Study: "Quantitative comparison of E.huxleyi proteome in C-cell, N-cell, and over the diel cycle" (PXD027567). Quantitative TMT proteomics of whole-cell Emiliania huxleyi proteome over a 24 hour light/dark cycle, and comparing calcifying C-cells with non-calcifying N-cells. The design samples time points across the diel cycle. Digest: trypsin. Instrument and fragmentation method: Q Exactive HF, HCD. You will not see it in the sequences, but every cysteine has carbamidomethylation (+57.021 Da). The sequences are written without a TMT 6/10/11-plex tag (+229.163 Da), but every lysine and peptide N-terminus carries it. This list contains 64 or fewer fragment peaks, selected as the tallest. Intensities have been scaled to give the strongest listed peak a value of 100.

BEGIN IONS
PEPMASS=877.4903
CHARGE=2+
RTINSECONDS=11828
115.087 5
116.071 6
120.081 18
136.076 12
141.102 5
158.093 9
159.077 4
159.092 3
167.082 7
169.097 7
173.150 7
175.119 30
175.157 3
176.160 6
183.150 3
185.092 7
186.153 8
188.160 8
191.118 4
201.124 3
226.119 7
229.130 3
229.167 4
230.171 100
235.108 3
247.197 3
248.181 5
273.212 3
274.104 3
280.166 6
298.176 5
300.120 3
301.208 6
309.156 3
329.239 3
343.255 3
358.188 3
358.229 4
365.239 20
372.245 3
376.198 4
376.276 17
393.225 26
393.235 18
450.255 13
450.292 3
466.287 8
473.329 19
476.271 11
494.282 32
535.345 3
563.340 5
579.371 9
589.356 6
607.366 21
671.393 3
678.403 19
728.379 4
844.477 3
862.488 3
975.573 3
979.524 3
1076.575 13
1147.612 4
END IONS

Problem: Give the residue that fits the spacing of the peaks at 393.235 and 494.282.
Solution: The residue matching the gap of 101.047 is threonine (T), residue mass 101.048.

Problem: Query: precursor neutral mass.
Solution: Neutral mass: 1752.966 Da; formula: (m/z − 1.00728) × 2.

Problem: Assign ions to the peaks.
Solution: 175.119 (y1); 393.225 (y3); 979.524 (y9); 1076.575 (y10); 1147.612 (y11); 393.235 (b1); 494.282 (b2); 607.366 (b3); 678.403 (b4); 862.488 (b6); 975.573 (b7); 158.093 (y1-NH3); 229.130 (y2-NH3); 376.198 (y3-NH3); 476.271 (b2-H2O); 589.356 (b3-H2O); 844.477 (b6-H2O); 365.239 (a1); 466.287 (a2); 579.371 (a3); 141.102 (internal AP-CO); 159.077 (internal SA); 167.082 (internal PS-H2O); 169.097 (internal AP); 185.092 (internal PS); 201.124 (internal SI); 274.104 (internal SAD); 280.166 (internal PSI-H2O); 298.176 (internal PSI); 120.081 (F immonium); 136.076 (Y immonium); 230.171 (whole tag)

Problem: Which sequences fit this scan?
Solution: YTIAPSILSADFAR
Est. probability: 0.99

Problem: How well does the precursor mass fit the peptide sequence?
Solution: That is an error of +2.7 ppm, since the calculated m/z is 877.4879.

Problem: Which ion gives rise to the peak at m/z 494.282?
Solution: Identity of m/z 494.282: b2 - the first 2 residues (YT), charge 1+.

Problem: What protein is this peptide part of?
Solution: Ribulose-phosphate 3-epimerase (RPE2, R1CZ77), residues 33 to 46.

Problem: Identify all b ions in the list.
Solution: b1, b2, b3, b4, b6 and b7.